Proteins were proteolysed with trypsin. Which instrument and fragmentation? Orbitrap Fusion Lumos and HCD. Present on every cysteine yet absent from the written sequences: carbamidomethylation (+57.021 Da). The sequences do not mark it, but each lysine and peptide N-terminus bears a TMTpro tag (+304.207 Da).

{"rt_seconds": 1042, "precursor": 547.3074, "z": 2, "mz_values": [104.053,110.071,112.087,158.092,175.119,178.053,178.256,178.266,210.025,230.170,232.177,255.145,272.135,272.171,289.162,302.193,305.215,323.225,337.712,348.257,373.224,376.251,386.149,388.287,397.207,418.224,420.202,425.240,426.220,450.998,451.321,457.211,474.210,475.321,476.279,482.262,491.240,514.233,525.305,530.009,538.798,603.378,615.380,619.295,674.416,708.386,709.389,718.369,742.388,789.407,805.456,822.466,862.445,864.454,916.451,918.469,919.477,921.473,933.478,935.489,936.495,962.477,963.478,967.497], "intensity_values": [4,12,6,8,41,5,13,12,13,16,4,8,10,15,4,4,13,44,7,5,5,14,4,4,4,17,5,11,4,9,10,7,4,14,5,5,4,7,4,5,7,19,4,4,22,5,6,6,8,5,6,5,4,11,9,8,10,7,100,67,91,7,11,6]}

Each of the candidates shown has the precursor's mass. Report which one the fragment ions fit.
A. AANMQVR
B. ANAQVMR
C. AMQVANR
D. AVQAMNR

D, which is AVQAMNR. For the b and y ions, the match counts are 3 for A, 3 for B, 5 for C and 11 for D.

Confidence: confident
Peak assignments:
- y_1, 175.119
- y_2, 289.162
- y_3, 420.202
- y_4, 491.240
- y_5, 619.295
- y_6, 718.369
- b_1, 376.251
- b_2, 475.321
- b_3, 603.378
- b_4, 674.416
- b_5, 805.456
- y_1-NH3, 158.092
- y_2-NH3, 272.135
- y_4-NH3, 474.210
- a_1, 348.257
- precursor-NH3^2, 538.798
- imm. M, 104.053
- imm. R-NH3, 112.087
- whole tag, 305.215